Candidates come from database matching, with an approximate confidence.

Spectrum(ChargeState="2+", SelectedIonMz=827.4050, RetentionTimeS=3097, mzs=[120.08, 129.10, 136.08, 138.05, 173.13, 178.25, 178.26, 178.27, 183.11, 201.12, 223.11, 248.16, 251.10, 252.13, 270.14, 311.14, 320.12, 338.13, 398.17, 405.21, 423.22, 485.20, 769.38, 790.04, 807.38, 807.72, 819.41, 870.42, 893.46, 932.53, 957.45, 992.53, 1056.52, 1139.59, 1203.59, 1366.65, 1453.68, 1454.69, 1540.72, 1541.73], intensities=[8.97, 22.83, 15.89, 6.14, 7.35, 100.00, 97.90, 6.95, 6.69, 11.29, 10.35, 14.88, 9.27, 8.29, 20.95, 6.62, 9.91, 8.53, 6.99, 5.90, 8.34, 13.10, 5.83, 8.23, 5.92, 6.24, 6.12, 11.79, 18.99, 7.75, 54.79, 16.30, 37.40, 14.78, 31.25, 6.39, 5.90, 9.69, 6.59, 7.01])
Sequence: ISSYFVSTM(ox)SSSIKT (99%)
Molecular formula: C72H116N16O26S | Intensity explained: 53% | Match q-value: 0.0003 | Precursor neutral mass: 1652.795 Da | Stretches of unproven order: M9-I13, K14-T15
Peak identities: 957.45 y9 | 1056.52 y10 | 1203.59 y11 | 270.14 b3-H2O | 893.46 y9-CH4SO | 992.53 y10-CH4SO | 136.08 imm. Y | 248.16 y2 | 1139.59 y11-CH4SO | 485.20 internal SSYF | 870.42 y8 | 201.12 b2 | 320.12 internal SSY-H2O | 1454.69 y13 isotope | 120.08 imm. F | 338.13 internal SSY | 173.13 a2 | 1541.73 y14 isotope | 398.17 internal SYF | 183.11 b2-H2O | 1540.72 y14 | 1366.65 y12 | 1453.68 y13 | 769.38 y7

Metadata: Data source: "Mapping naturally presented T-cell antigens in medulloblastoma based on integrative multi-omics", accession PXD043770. The analysed material came from Homo sapiens. Experimental condition: material: brain tumor tissue; clinical group: medulloblastoma; extract: HLA class II immunoprecipitation (Tü39 and L243). Data were acquired on peptides that had not been treated with a protease. Fragmentation: HCD; instrument: Orbitrap Fusion Lumos.